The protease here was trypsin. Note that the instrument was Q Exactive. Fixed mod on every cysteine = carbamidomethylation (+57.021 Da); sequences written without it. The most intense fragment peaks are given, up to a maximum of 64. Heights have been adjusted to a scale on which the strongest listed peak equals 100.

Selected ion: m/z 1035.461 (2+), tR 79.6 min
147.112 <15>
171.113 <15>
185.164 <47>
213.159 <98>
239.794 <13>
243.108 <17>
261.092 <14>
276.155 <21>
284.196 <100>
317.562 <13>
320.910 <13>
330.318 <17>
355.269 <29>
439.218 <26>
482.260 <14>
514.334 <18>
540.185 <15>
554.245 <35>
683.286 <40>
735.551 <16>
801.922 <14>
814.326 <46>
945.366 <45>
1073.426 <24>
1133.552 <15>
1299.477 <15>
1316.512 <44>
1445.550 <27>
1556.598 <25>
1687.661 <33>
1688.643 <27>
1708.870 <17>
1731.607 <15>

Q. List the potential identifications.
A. VLAVNQENEQMMEDYEK, probability 99%

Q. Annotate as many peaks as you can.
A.
mz,ion
147.112,y1
171.113,AV internal
185.164,a2
213.159,b2
243.108,NQ internal
261.092,ME internal
276.155,y2
284.196,b3
439.218,y3
554.245,y4
683.286,y5
814.326,y6
945.366,y7
1073.426,y8
1299.477,y10-17
1316.512,y10
1445.550,y11
1556.598,y12-17
1687.661,y13

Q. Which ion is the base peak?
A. The m/z 284.196 peak is b3, meaning the first 3 residues (VLA), charge 1+.

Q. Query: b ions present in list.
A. b2 and b3.

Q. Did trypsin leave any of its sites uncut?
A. Zero.